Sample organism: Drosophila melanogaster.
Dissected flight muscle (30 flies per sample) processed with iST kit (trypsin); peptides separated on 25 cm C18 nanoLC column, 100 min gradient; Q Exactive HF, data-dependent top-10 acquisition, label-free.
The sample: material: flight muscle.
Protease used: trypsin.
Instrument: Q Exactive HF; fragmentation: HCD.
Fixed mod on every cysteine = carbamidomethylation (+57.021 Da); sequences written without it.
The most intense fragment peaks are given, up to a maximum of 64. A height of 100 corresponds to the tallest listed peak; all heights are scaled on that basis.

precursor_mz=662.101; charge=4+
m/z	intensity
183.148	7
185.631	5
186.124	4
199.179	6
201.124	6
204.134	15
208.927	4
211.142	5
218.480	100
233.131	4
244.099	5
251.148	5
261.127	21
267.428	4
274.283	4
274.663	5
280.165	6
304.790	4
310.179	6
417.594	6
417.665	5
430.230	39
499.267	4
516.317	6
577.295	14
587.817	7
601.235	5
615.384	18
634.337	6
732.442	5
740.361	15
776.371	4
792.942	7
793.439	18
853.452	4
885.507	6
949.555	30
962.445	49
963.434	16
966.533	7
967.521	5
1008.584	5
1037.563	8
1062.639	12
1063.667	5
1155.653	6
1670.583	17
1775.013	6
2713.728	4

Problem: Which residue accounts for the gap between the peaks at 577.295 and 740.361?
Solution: Delta = 163.066; match: tyrosine (Y) (residue mass 163.063).

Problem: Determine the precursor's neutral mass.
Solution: Neutral mass: 2644.375 Da; formula: (m/z − 1.00728) × 4.

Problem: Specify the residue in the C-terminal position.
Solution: Lysine, K.

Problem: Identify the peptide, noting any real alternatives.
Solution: FTLHYNADVPLSIHALLYFPEGK 99%

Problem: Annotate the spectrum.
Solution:
- y2-H2O, 186.12
- y2, 204.13
- y4, 430.23
- b4, 499.27
- y5, 577.30
- y10 2+, 587.82
- y6, 740.36
- b6, 776.37
- y14 2+, 792.94
- y7, 853.45
- b8, 962.45
- y8, 966.53
- y9, 1037.56

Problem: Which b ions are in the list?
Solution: b4, b6 and b8.

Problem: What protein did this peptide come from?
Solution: Heat shock protein 75 kDa, mitochondrial (Trap1, A1Z6L9), residues 315 to 337.

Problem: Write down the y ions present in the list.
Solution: y2, y4, y5, y6, y7, y8, y9, y10 and y14.

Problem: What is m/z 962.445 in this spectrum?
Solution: Peak at m/z 962.445, assigned b8: the first 8 residues (FTLHYNAD), charge 1+.